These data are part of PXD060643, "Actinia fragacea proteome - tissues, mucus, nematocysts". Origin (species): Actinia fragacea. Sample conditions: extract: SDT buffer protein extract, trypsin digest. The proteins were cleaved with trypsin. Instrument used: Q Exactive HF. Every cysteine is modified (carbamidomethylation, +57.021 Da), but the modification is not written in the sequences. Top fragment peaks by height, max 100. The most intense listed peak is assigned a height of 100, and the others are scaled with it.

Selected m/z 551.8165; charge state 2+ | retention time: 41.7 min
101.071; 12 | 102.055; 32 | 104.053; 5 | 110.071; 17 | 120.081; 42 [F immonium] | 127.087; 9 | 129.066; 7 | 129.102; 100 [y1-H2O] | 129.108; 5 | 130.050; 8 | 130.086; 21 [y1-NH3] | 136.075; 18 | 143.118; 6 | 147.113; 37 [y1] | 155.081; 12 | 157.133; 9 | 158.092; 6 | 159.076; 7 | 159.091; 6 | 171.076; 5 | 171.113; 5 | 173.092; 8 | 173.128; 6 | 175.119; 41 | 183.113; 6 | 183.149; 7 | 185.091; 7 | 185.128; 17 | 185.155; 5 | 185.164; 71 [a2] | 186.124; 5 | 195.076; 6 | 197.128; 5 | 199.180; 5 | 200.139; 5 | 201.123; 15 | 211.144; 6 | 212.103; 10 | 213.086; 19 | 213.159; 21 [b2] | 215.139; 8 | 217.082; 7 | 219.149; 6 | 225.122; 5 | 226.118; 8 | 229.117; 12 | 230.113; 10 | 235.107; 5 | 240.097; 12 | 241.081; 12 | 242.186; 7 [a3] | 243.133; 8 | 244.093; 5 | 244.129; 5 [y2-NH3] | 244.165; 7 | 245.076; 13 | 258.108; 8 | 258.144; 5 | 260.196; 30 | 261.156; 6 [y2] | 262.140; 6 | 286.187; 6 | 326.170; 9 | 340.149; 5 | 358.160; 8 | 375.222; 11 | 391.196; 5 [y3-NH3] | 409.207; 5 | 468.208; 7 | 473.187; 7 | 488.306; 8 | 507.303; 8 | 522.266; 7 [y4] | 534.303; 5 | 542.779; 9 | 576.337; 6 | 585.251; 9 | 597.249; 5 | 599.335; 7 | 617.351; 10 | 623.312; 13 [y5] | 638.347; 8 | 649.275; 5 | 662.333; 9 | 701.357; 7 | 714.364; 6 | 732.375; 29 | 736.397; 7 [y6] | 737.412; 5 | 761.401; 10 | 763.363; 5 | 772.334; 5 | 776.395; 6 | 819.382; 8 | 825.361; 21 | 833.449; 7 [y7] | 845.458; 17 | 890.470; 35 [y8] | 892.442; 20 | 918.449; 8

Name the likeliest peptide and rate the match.
VIGPLTNFNK - 0.99

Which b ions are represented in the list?
b2.

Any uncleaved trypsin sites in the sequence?
None.

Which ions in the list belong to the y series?
y1, y2, y4, y5, y6, y7 and y8.